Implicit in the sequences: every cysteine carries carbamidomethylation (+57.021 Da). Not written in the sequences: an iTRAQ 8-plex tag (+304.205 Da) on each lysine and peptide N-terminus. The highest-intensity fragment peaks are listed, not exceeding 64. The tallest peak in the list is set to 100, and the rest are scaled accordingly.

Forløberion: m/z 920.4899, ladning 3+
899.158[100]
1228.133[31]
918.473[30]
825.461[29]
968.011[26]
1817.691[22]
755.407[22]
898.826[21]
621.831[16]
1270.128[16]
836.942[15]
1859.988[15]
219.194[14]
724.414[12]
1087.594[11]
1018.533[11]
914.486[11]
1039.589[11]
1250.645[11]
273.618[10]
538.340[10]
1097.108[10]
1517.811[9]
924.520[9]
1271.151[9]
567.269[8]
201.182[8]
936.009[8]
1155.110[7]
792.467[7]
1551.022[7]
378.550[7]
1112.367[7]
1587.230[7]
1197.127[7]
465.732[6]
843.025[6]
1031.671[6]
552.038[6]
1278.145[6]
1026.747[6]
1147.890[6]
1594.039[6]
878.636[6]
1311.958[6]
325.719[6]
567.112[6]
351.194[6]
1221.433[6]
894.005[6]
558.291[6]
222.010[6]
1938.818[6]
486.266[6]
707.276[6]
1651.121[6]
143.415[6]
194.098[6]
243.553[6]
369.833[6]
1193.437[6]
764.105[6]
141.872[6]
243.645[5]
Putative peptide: M[Oxidation]DDKQPGIYYVTGESK (firm, 99%)
Modifications: oxidation on M1
Molecular formula: C101[13C]21H195N28[15N]3O38S
Theoretical neutral mass: 2758.4616 Da
Precursor error: -5.0 ppm
Explained intensity: 49%
Bonds covered: 9 of 15
Stretches of unproven order: M1-D2, K4-Q5, P6-I8, G13-E14, S15-K16
Assignments:
899.16  p-CH4SO^3
918.47  b10^2
825.46  y5
968.01  b11^2
755.41  b8^2
621.83  b5^2
836.94  b9^2
724.41  y4
1087.59  y7
1018.53  b12^2
914.49  p-H2O^3
1039.59  y13^2
1250.65  y8
538.34  y2
1097.11  y14^2
1517.81  y11
924.52  y6
567.27  b2

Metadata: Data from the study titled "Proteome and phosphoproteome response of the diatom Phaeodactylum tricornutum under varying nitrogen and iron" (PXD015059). Taxonomy: Phaeodactylum tricornutum. The sample: material: cells; fraction: fraction 2. The data come from LTQ Orbitrap Velos.